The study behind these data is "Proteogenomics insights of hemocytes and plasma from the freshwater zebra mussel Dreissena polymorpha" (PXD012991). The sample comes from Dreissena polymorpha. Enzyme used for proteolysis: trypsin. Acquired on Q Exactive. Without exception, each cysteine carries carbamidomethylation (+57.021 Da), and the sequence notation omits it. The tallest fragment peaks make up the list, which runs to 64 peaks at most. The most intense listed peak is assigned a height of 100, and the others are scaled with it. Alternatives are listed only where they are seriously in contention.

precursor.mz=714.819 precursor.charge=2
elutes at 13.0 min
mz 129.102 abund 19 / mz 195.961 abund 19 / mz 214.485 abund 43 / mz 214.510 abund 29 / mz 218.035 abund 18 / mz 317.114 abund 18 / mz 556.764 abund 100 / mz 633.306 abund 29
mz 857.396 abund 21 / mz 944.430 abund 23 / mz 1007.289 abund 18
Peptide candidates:
1) SNDPASSHSHFSR, probability 90%
PTMs: none; Molecular formula: C58H85N21O22; Share of listed intensity explained: 57%; Cleavages seen: 4 of 12; Taxon: Dreissena polymorpha; Residues whose order the peaks leave open: S1-D3, P4-A5, S7-H8, S9-R13
Ion assignments:
- b3, 317.114
- y10^2+, 556.764
- y5, 633.306
- y7, 857.396
- y8, 944.430